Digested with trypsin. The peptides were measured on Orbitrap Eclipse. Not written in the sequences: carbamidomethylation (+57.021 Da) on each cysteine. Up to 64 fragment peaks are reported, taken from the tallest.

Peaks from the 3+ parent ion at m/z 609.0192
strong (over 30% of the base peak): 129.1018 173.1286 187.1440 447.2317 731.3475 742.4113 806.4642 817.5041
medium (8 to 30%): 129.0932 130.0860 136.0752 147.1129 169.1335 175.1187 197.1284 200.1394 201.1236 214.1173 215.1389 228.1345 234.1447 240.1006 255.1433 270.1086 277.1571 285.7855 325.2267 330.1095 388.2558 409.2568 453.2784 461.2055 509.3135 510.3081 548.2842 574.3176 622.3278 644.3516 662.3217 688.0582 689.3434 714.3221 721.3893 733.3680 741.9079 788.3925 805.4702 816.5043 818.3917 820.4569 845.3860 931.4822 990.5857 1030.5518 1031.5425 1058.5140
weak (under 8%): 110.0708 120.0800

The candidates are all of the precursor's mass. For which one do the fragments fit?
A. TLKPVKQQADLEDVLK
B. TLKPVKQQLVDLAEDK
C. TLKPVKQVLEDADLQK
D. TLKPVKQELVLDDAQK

Option C. b and y ions matched to peaks: 4 for A, 4 for B, 9 for C and 5 for D.

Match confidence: firm, 99%
Peaks accounted for:
y1-H2O 129.1018
y1-NH3 130.0860
y1 147.1129
a2 187.1440
b2-H2O 197.1284
b2 215.1389
b3-H2O 325.2267
y3 388.2558
y5 574.3176
y6 689.3434
y13²⁺ 741.9079
y13²⁺+i 742.4113
y7 818.3917
y8 931.4822
y9 1030.5518